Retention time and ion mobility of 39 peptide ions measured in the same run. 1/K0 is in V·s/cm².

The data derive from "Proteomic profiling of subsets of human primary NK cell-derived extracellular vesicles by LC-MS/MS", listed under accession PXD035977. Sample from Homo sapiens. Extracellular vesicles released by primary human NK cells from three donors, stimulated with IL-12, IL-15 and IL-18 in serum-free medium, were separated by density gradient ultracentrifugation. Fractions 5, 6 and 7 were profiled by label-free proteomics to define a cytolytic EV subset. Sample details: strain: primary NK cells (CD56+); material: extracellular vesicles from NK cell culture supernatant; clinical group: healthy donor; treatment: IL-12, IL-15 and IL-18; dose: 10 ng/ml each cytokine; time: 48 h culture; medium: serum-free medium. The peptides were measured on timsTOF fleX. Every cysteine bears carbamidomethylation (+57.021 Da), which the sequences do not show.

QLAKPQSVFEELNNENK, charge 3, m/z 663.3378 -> 1/K0 0.921, RT 25.6 min
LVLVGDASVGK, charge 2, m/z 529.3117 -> 1/K0 0.864, RT 22.9 min
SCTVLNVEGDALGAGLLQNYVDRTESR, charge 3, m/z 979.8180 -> 1/K0 1.063, RT 47.0 min
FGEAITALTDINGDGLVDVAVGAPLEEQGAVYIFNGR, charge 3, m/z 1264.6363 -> 1/K0 1.158, RT 62.0 min
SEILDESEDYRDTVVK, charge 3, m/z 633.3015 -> 1/K0 0.882, RT 23.3 min
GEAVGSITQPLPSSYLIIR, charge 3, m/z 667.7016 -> 1/K0 0.962, RT 43.4 min
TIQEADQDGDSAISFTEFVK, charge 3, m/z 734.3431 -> 1/K0 0.985, RT 39.3 min
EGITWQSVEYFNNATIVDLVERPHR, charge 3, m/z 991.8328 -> 1/K0 1.082, RT 49.9 min
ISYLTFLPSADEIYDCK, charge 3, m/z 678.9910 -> 1/K0 0.914, RT 50.1 min
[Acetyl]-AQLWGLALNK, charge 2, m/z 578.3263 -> 1/K0 0.931, RT 29.6 min
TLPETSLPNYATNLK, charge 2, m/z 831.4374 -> 1/K0 1.062, RT 29.9 min
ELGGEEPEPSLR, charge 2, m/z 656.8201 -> 1/K0 0.937, RT 18.3 min
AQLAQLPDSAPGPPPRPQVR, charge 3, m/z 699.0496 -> 1/K0 0.908, RT 23.0 min
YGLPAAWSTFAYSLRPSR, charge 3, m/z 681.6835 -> 1/K0 0.917, RT 44.5 min
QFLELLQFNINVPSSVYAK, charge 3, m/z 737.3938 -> 1/K0 0.923, RT 56.5 min
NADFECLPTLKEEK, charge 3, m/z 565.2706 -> 1/K0 0.861, RT 23.9 min
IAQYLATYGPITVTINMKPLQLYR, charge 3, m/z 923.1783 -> 1/K0 1.164, RT 50.9 min
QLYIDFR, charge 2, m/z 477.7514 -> 1/K0 0.863, RT 27.9 min
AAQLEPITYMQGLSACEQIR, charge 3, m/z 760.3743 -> 1/K0 1.006, RT 41.8 min
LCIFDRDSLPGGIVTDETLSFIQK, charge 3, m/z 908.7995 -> 1/K0 1.005, RT 53.4 min
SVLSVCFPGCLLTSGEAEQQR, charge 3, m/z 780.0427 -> 1/K0 1.013, RT 45.8 min
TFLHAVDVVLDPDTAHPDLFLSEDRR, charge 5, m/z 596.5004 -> 1/K0 0.908, RT 43.5 min
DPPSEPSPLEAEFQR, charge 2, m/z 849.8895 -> 1/K0 1.048, RT 29.6 min
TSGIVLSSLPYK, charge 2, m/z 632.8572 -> 1/K0 0.954, RT 29.8 min
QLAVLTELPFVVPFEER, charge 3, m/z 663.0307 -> 1/K0 0.956, RT 59.7 min
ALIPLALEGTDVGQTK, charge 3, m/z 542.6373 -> 1/K0 0.892, RT 39.0 min
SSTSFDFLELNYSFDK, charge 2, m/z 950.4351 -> 1/K0 1.141, RT 49.9 min
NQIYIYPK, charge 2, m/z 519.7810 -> 1/K0 0.888, RT 18.3 min
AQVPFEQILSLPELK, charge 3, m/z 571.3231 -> 1/K0 0.855, RT 54.7 min
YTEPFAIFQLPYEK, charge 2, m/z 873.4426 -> 1/K0 1.088, RT 51.6 min
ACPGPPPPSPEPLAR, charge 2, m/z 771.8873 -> 1/K0 1.037, RT 18.8 min
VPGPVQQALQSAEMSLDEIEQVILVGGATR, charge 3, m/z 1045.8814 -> 1/K0 1.243, RT 65.5 min
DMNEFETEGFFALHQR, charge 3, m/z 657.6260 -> 1/K0 0.923, RT 38.7 min
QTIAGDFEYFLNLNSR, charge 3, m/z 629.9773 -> 1/K0 0.879, RT 53.4 min
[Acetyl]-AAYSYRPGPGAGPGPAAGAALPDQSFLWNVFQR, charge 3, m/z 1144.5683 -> 1/K0 1.124, RT 56.3 min
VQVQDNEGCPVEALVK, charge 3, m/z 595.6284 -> 1/K0 0.864, RT 26.3 min
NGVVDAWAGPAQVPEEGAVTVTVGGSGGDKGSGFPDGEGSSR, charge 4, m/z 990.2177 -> 1/K0 1.142, RT 37.8 min
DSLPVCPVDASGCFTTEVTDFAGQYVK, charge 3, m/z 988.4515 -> 1/K0 1.140, RT 54.9 min
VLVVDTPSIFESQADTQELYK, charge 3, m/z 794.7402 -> 1/K0 1.041, RT 44.3 min